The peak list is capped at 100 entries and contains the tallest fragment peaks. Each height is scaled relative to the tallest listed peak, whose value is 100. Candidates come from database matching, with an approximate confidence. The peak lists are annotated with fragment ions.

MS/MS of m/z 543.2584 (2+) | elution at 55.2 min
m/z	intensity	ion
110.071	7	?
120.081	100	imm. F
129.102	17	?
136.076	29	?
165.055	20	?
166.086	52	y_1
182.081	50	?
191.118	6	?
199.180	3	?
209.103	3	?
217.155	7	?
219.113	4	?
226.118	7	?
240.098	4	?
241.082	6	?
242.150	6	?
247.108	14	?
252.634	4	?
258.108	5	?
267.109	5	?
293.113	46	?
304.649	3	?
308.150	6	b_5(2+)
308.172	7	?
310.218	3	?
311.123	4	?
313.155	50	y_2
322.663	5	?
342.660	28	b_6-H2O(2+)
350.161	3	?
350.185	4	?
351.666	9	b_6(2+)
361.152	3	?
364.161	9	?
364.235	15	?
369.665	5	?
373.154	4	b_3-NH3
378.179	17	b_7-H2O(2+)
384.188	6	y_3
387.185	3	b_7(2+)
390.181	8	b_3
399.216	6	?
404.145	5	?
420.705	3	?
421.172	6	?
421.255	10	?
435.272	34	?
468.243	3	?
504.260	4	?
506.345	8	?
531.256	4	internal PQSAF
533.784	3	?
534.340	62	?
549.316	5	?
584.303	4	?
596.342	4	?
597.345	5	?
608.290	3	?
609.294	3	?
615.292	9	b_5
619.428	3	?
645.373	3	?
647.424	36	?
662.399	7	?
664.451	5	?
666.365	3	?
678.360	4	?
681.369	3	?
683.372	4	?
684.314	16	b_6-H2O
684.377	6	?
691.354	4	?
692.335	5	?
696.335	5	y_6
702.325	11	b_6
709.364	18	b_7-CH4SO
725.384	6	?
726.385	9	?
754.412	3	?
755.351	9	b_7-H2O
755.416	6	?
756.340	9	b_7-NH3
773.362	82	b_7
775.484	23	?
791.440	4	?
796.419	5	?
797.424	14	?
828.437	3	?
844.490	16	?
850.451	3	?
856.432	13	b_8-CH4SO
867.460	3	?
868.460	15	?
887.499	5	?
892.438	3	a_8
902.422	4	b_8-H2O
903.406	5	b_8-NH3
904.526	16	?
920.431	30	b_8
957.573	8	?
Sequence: KM(ox)NPQSAFF, probability 0.99
Modifications: oxidation on M2
Formula: C49H72N12O14S
Precursor mass error: +1.0 ppm
Matched intensity: 42%
Bonds covered: 5 of 8
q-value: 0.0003
Protein: Sterol carrier protein 2 (SCP2, P22307)
Stretches of unproven order: K1-N3, P4-Q5
Likely co-fragmented peptide: IIHAVIQEY, charge 2, m/z 543.30; its peaks: y_1 182.081, y_2 311.123, b_3 364.235, b_4 435.272, b_5 534.340, b_6 647.424, b_7 775.484, b_8 904.526

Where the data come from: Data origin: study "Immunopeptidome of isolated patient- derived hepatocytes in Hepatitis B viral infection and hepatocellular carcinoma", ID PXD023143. The material is from Homo sapiens. Sample details: extract: HLA-I bound peptides (immunoprecipitation). The peptides were not produced by a protease digestion step. The fragmentation method was HCD, and the measurements were made on Orbitrap Fusion Lumos.